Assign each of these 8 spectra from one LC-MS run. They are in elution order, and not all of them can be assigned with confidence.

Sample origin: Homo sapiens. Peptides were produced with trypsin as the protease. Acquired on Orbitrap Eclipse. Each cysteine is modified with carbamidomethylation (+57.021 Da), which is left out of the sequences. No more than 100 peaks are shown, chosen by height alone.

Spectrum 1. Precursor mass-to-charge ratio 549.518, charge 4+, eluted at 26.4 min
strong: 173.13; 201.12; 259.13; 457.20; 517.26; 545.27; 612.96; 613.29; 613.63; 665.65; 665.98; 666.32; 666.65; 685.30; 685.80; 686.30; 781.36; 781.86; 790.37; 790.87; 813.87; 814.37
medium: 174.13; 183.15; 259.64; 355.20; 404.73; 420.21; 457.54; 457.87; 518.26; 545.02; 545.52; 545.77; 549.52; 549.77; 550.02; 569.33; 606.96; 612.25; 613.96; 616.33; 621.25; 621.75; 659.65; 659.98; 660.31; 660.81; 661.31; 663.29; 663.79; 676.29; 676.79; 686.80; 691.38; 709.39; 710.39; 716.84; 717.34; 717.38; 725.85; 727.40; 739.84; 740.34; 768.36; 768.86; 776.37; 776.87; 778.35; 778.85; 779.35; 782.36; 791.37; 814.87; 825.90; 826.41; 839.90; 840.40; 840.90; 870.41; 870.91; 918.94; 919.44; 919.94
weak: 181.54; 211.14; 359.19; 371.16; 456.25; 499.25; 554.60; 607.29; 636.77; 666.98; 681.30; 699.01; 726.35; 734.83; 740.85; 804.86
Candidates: none found

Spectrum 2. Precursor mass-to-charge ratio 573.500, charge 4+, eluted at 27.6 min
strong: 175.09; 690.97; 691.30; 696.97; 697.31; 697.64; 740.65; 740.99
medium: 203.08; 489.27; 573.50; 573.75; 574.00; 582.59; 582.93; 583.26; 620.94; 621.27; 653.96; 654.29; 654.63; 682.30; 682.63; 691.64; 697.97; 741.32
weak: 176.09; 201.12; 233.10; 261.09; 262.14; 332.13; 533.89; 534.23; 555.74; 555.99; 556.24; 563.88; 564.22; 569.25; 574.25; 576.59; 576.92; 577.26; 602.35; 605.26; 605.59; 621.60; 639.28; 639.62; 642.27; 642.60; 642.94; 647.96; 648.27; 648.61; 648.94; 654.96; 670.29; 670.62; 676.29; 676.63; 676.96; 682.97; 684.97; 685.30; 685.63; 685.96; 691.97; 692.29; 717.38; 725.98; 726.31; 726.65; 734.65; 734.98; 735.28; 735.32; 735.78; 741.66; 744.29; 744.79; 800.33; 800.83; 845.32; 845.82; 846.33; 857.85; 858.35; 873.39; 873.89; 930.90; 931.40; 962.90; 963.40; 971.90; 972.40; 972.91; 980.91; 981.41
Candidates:
1. AMEVDERPTEQYSDIGGLDK with a calcium ion in place of two protons (+37.947 Da); the site is not settled - 0.90
Ion assignments: 175.09 a2, 176.09 a2 iso1, 203.08 b2, 233.10 int ME-CO, 261.09 int ME, 262.14 y2, 332.13 b3, 489.27 y5, 555.74 y19++++, 555.99 y19++++ iso1, 556.24 y19++++ iso2, 569.25 precursor-NH3++++, 573.50 precursor++++, 573.75 precursor++++ iso1, 574.00 precursor++++ iso2, 574.25 precursor++++ iso3, 582.59 y15+++, 582.93 y15+++ iso1, 583.26 y15+++ iso2, 602.35 y6, 620.94 y16+++, 621.27 y16+++ iso1, 621.60 y16+++ iso2, 653.96 y17+++, 654.29 y17+++ iso1, 654.63 y17+++ iso2, 654.96 y17+++ iso3, 696.97 y18+++, 697.31 y18+++ iso1, 697.64 y18+++ iso2, 697.97 y18+++ iso3, 717.38 y7, 740.65 y19+++, 740.99 y19+++ iso1, 741.32 y19+++ iso2, 741.66 y19+++ iso3, 845.32 b14++, 845.82 b14++ iso1, 846.33 b14++ iso2, 873.39 y15++, 873.89 y15++ iso1, 930.90 y16++, 931.40 y16++ iso1

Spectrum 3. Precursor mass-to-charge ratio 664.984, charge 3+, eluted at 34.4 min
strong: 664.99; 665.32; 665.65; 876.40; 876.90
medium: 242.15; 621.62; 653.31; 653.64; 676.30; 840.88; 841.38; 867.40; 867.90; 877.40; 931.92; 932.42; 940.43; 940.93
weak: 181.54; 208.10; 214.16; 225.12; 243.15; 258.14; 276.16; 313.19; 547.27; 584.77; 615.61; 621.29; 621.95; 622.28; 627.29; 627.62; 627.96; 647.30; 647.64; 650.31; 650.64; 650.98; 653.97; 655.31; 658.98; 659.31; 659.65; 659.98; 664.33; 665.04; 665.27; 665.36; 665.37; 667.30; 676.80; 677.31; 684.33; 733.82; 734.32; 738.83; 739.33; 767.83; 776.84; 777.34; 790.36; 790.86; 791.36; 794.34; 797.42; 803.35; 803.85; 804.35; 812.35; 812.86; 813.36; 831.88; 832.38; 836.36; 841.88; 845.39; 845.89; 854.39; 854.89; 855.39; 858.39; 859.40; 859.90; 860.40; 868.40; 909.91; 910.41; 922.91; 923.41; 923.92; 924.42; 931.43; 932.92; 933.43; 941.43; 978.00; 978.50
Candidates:
1. LQATLDMQSGIIHAAEEK and a calcium ion in place of two protons (+37.947 Da), position not fixed by the fragments - 0.90
Ion assignments: 214.16 a2, 225.12 b2-NH3, 242.15 b2, 243.15 b2 iso1, 258.14 y2-H2O, 276.16 y2, 313.19 b3, 547.27 y5, 627.29 y17+++, 627.62 y17+++ iso1, 627.96 y17+++ iso2, 658.98 precursor-H2O+++, 659.31 precursor-H2O+++ iso1, 659.65 precursor-H2O+++ iso2, 659.98 precursor-H2O+++ iso3, 664.99 precursor+++, 665.32 precursor+++ iso1, 665.65 precursor+++ iso2, 684.33 y6, 733.82 y13++, 734.32 y13++ iso1, 790.36 y14++, 790.86 y14++ iso1, 791.36 y14++ iso2, 797.42 y7, 831.88 y15-H2O++, 832.38 y15-H2O++ iso1, 840.88 y15++, 841.38 y15++ iso1, 841.88 y15++ iso2, 859.40 b16++, 859.90 b16++ iso1, 860.40 b16++ iso2, 867.40 y16-H2O++, 867.90 y16-H2O++ iso1, 868.40 y16-H2O++ iso2, 876.40 y16++, 876.90 y16++ iso1, 877.40 y16++ iso2, 931.43 y17-H2O++, 931.92 y17-NH3++, 932.42 y17-NH3++ iso1, 932.92 y17-NH3++ iso2, 933.43 y17-NH3++ iso3, 940.43 y17++, 940.93 y17++ iso1, 941.43 y17++ iso2

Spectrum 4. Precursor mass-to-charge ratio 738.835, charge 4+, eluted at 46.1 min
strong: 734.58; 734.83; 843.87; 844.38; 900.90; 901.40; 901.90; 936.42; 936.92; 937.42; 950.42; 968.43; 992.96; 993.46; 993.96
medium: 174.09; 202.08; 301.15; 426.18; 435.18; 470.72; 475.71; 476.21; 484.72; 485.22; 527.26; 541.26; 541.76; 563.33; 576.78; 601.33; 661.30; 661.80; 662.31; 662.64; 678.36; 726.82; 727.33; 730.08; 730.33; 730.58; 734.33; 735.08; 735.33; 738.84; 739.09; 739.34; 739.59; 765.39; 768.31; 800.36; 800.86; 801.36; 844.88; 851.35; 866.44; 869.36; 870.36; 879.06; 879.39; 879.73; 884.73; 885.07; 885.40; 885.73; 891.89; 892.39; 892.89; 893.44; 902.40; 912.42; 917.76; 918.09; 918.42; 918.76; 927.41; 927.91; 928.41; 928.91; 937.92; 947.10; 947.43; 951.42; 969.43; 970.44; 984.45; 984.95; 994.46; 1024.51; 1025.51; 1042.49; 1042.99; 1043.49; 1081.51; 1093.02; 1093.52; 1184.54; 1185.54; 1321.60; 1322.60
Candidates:
1. NSVCH(+15.99)T(-18.01)ATVIANSFMHCGTTSDQFLR - 0.90
Formula: C123H190N38O41S3; Bonds covered: 17 of 25
Ion assignments: 174.09 a2, 202.08 b2, 301.15 b3, 426.18 b8-H2O++, 435.18 b8++, 475.71 b9-H2O++, 476.21 b9-H2O++ iso1, 484.72 b9++, 485.22 b9++ iso1, 541.26 b10++, 541.76 b10++ iso1, 563.33 y4, 576.78 b11++, 661.30 y11++, 661.80 y11++ iso1, 662.31 y11++ iso2, 678.36 y5, 726.82 y12++, 727.33 y12++ iso1, 734.33 precursor-H2O++++, 734.58 precursor-NH3++++, 734.83 precursor-NH3++++ iso1, 735.08 precursor-NH3++++ iso2, 735.33 precursor-NH3++++ iso3, 738.84 precursor++++, 739.09 precursor++++ iso1, 739.34 precursor++++ iso2, 739.59 precursor++++ iso3, 765.39 y6, 768.31 b7, 800.36 y13++, 800.86 y13++ iso1, 801.36 y13++ iso2, 843.87 y14++, 844.38 y14++ iso1, 844.88 y14++ iso2, 851.35 b8-H2O, 866.44 y7, 869.36 b8, 870.36 b8 iso1, 884.73 y23+++, 885.07 y23+++ iso1, 885.40 y23+++ iso2, 885.73 y23+++ iso3, 891.89 y15-H2O++, 892.39 y15-NH3++, 892.89 y15-NH3++ iso1, 900.90 y15++, 901.40 y15++ iso1, 901.90 y15++ iso2, 902.40 y15++ iso3, 917.76 y24+++, 918.09 y24+++ iso1, 918.42 y24+++ iso2, 918.76 y24+++ iso3, 927.41 y16-H2O++, 927.91 y16-NH3++, 928.41 y16-NH3++ iso1, 928.91 y16-NH3++ iso2, 936.42 y16++, 936.92 y16++ iso1, 937.42 y16++ iso2, 937.92 y16++ iso3, 950.42 b9-H2O, 951.42 b9-H2O iso1, 968.43 b9, 969.43 b9 iso1, 970.44 b9 iso2, 984.45 y17-NH3++, 984.95 y17-NH3++ iso1, 992.96 y17++, 993.46 y17++ iso1, 993.96 y17++ iso2, 994.46 y17++ iso3, 1024.51 y9, 1025.51 y9 iso1, 1042.49 y18++, 1042.99 y18++ iso1, 1043.49 y18++ iso2, 1081.51 b10, 1093.02 y19++, 1093.52 y19++ iso1, 1184.54 y10, 1185.54 y10 iso1, 1321.60 y11, 1322.60 y11 iso1

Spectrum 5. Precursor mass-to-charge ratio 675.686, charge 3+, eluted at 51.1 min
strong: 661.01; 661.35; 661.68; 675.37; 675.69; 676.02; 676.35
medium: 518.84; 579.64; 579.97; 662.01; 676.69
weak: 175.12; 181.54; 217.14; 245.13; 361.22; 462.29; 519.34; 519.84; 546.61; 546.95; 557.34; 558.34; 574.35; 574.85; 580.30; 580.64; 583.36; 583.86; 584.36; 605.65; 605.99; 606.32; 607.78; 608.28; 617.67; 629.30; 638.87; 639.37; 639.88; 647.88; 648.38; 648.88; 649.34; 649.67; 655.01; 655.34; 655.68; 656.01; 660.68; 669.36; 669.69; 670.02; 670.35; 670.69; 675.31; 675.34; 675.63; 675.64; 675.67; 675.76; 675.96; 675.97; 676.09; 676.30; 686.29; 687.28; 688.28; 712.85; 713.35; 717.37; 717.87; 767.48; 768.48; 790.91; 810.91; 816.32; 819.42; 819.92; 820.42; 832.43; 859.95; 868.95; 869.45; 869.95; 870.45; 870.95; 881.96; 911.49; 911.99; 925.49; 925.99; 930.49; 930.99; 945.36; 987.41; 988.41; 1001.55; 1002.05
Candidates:
1. MLVTFDEELRPLPVSVR and an aluminium ion in place of three protons (+23.958 Da), position not fixed by the fragments - 0.90
Ion assignments: 175.12 y1, 217.14 a2, 245.13 b2, 361.22 y3, 462.29 y8++, 518.84 y9++, 519.34 y9++ iso1, 519.84 y9++ iso2, 557.34 y5, 558.34 y5 iso1, 574.35 y10-H2O++, 574.85 y10-H2O++ iso1, 583.36 y10++, 583.86 y10++ iso1, 584.36 y10++ iso2, 638.87 y11-H2O++, 639.37 y11-H2O++ iso1, 639.88 y11-H2O++ iso2, 647.88 y11++, 648.38 y11++ iso1, 648.88 y11++ iso2, 669.69 precursor-H2O+++, 670.02 precursor-H2O+++ iso1, 670.35 precursor-H2O+++ iso2, 670.69 precursor-H2O+++ iso3, 717.37 y12++, 717.87 y12++ iso1, 767.48 y7, 768.48 y7 iso1, 790.91 y13++, 832.43 y14-H2O++, 881.96 y15-H2O++

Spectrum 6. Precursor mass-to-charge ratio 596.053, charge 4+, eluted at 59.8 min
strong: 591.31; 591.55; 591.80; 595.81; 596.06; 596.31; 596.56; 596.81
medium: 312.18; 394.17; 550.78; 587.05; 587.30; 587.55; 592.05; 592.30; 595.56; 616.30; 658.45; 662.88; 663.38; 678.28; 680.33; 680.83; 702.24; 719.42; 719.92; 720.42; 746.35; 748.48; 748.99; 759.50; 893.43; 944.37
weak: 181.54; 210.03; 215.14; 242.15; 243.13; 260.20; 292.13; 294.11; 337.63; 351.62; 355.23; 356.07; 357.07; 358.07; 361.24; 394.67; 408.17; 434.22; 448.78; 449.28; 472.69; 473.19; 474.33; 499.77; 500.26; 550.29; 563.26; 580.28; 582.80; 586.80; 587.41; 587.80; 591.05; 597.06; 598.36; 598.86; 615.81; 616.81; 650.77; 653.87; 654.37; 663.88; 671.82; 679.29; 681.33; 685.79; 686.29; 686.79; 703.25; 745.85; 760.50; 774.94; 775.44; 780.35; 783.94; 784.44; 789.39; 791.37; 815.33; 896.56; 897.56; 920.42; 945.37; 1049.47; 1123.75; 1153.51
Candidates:
1. RYNEDLELEDAIHTAILTLK with an aluminium ion in place of three protons (+23.958 Da); the site is not settled - 0.90
Ion assignments: 215.14 int LT, 243.13 int LE, 260.20 y2, 294.11 b4++, 351.62 b5++, 361.24 y3, 408.17 b6++, 434.22 b3, 448.78 y8++, 449.28 y8++ iso1, 472.69 b7++, 473.19 b7++ iso1, 474.33 y4, 587.41 y5, 591.55 precursor-H2O++++, 591.80 precursor-NH3++++, 592.05 precursor-NH3++++ iso1, 592.30 precursor-NH3++++ iso2, 596.06 precursor++++, 596.31 precursor++++ iso1, 596.56 precursor++++ iso2, 596.81 precursor++++ iso3, 598.36 y11++, 598.86 y11++ iso1, 653.87 y12-H2O++, 654.37 y12-H2O++ iso1, 658.45 y6, 662.88 y12++, 663.38 y12++ iso1, 663.88 y12++ iso2, 702.24 b5, 703.25 b5 iso1, 719.42 y13++, 719.92 y13++ iso1, 720.42 y13++ iso2, 759.50 y7, 760.50 y7 iso1, 774.94 y14-H2O++, 775.44 y14-H2O++ iso1, 783.94 y14++, 784.44 y14++ iso1, 815.33 b6, 896.56 y8, 897.56 y8 iso1, 944.37 b7, 945.37 b7 iso1

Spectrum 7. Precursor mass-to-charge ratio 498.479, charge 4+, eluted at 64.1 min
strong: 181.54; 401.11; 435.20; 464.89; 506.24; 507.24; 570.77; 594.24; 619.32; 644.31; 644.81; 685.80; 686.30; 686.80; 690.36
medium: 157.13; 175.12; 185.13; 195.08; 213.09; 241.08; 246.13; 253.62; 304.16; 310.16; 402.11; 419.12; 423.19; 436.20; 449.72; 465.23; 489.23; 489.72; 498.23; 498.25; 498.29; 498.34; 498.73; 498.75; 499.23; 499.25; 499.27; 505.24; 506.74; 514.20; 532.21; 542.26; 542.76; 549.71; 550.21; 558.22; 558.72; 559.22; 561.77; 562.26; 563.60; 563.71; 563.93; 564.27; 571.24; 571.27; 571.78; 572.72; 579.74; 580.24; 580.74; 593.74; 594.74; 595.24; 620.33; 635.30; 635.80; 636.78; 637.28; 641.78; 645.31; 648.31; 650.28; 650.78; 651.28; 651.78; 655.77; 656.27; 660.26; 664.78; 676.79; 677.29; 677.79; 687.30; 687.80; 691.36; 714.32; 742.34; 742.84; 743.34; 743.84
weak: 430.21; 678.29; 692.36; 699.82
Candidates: no confident match

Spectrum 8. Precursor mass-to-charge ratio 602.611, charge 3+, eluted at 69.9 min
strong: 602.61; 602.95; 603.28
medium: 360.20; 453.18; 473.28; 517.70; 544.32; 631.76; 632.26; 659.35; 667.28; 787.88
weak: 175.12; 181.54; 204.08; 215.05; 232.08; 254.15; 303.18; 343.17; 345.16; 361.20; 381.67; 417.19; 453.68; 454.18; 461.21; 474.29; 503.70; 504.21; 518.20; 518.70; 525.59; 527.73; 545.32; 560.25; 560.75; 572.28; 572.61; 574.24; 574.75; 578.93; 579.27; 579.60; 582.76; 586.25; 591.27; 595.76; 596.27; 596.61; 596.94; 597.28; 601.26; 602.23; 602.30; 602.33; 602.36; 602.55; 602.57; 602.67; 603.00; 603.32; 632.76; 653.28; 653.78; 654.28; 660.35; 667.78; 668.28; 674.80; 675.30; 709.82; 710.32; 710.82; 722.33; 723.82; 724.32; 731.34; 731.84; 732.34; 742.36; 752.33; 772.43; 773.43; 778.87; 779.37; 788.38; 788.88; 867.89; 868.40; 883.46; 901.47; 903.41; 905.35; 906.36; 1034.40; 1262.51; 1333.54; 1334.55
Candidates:
1. ACLIFFDEIDAIGGAR, carrying a calcium ion in place of two protons (+37.947 Da) at an undetermined site - 0.90
Ion assignments: 175.12 y1, 204.08 a2, 232.08 b2, 303.18 y3, 343.17 y4-NH3, 345.16 b3, 360.20 y4, 361.20 y4 iso1, 473.28 y5, 474.29 y5 iso1, 525.59 y14+++, 527.73 y10++, 544.32 y6, 545.32 y6 iso1, 578.93 y15+++, 579.27 y15+++ iso1, 579.60 y15+++ iso2, 596.61 precursor-H2O+++, 596.94 precursor-H2O+++ iso1, 597.28 precursor-H2O+++ iso2, 602.61 precursor+++, 602.95 precursor+++ iso1, 603.28 precursor+++ iso2, 659.35 y7, 660.35 y7 iso1, 674.80 y12++, 675.30 y12++ iso1, 722.33 y13-H2O++, 731.34 y13++, 731.84 y13++ iso1, 732.34 y13++ iso2, 772.43 y8, 773.43 y8 iso1, 778.87 y14-H2O++, 779.37 y14-H2O++ iso1, 787.88 y14++, 788.38 y14++ iso1, 788.88 y14++ iso2, 867.89 y15++, 868.40 y15++ iso1, 883.46 y9-H2O, 901.47 y9, 903.41 precursor++, 905.35 b7, 906.36 b7 iso1, 1034.40 b8, 1262.51 b10, 1333.54 b11, 1334.55 b11 iso1